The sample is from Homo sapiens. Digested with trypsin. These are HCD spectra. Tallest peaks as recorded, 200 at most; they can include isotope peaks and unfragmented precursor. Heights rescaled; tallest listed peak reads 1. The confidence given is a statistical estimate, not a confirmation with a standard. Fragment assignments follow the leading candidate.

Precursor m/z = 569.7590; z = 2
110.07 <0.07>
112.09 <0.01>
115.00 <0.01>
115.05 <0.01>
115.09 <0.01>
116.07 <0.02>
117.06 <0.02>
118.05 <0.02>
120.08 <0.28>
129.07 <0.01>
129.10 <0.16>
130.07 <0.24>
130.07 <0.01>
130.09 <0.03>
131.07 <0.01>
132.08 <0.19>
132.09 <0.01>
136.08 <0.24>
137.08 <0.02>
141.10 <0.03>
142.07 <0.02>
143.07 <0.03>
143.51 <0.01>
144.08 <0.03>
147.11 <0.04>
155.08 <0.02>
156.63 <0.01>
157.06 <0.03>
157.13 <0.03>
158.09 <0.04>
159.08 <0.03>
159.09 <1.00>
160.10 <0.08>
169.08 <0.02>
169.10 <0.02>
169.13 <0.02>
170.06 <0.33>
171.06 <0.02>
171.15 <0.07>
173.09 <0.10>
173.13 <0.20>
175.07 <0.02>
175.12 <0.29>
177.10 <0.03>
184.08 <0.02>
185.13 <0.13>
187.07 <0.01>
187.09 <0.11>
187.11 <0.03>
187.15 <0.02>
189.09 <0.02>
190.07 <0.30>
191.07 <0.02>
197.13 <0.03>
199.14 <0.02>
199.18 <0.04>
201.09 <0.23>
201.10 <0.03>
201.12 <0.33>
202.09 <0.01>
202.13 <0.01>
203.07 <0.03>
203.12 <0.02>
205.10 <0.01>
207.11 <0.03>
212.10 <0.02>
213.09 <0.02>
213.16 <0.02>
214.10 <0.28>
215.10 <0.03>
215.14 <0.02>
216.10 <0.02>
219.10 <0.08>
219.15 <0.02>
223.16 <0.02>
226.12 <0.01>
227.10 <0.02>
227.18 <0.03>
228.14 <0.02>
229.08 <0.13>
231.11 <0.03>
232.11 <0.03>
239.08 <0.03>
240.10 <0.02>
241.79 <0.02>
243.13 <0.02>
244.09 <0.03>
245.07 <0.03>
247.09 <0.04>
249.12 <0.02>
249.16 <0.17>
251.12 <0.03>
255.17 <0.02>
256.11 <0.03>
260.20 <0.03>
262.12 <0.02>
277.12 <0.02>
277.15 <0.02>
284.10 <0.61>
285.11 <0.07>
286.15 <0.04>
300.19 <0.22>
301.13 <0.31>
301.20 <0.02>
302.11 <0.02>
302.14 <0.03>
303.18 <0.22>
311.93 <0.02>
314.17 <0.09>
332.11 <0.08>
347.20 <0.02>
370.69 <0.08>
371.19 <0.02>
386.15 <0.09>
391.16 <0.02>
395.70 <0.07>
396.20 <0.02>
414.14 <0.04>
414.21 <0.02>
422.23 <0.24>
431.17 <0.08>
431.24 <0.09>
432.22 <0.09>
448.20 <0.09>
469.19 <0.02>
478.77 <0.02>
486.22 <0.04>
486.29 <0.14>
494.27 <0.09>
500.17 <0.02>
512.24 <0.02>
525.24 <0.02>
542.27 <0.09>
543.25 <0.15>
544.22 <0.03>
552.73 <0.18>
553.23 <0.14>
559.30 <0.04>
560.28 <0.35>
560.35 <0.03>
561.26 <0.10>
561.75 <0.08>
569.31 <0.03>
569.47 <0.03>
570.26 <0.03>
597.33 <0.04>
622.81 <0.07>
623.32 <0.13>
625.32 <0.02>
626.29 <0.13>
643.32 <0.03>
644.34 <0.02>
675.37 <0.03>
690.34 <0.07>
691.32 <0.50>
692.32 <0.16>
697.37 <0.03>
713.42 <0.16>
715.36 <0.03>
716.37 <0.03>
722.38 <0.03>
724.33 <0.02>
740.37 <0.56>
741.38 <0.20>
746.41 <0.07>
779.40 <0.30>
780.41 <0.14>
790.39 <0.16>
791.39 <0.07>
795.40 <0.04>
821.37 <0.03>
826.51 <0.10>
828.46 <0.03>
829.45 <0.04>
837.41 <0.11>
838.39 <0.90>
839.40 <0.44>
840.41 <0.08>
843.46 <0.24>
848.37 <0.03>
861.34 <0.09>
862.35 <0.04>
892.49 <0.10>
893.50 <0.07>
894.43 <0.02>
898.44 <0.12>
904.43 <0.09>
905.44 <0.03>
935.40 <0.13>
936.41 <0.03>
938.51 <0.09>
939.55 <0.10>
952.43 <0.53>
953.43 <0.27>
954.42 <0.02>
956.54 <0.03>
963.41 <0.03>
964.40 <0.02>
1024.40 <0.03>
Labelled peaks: immonium R-NH3 at 112.09; immonium F at 120.08; y1-NH3 at 158.09; immonium W at 159.09; immonium W iso1 at 160.10; y1 at 175.12; b2-NH3 at 284.10; b2-NH3 iso1 at 285.11; y2-NH3 at 286.15; b2 at 301.13; y2 at 303.18; y3-H2O at 414.21; b3-NH3 at 431.17; y3 at 432.22; b3 at 448.20; y4-H2O at 542.27; y4-NH3 at 543.25; y4 at 560.28; y5 at 691.32; y6-NH3 at 821.37; y6 at 838.39; y6 iso1 at 839.40; y7-NH3 at 935.40; y7 at 952.43; y7 iso1 at 953.43
Sequence: WNFMQQ(+0.98)QR
Conf.: fair, 75%
Other contenders: WNFMQ(+0.98)QQR (speculative, 20%)
Protein match: Keratin, type II cuticular Hb2 (KRT82, Q9NSB4)
Position in protein: 152-159
Species: Homo sapiens